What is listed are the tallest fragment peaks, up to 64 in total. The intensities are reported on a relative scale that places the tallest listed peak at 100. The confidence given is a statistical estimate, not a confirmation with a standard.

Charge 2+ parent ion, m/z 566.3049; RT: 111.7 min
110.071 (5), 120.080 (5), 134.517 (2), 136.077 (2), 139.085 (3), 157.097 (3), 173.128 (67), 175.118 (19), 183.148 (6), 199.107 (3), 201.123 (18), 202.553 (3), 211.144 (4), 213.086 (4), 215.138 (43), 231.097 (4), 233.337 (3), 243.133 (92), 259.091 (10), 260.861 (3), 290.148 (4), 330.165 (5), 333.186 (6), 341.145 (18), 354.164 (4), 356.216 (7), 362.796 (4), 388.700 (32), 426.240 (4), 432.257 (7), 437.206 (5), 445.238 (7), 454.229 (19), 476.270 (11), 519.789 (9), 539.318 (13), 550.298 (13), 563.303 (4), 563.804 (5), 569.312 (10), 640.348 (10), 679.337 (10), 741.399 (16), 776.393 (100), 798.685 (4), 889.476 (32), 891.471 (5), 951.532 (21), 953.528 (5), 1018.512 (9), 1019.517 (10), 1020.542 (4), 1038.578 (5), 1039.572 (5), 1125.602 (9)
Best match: IELPELFDR
Probability: 99%
PTMs: none; Calculated mass: 1130.5972 Da; Precursor error: -1.7 ppm; Share of listed intensity explained: 54%; Bond coverage: 8 of 8; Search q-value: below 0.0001; Organism: Homo sapiens; Order not fixed by the main ion series: none
Interpreted peaks: y(1) = 175.12, y(2) = 290.15, y(3) = 437.21, y(4) = 550.30, y(5) = 679.34, y(6) = 776.39, y(6)++ = 388.70, y(7) = 889.48, y(7)++ = 445.24, y(8) = 1018.51, b(2) = 243.13, b(3) = 356.22, a(2) = 215.14, LP-CO internal = 183.15, LP internal = 211.14, Imm-F = 120.08, y(8) 13C = 1019.52

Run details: The material is from Homo sapiens. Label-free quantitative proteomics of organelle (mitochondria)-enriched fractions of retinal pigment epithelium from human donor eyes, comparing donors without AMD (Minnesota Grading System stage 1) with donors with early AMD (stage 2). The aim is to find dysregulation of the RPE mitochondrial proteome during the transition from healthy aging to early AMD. Conditions of this sample: material: retinal pigment epithelium, organelle-enriched fraction; clinical group: no AMD (Minnesota Grading System stage 1). Digestion protease: trypsin. Recorded on Orbitrap Fusion Lumos.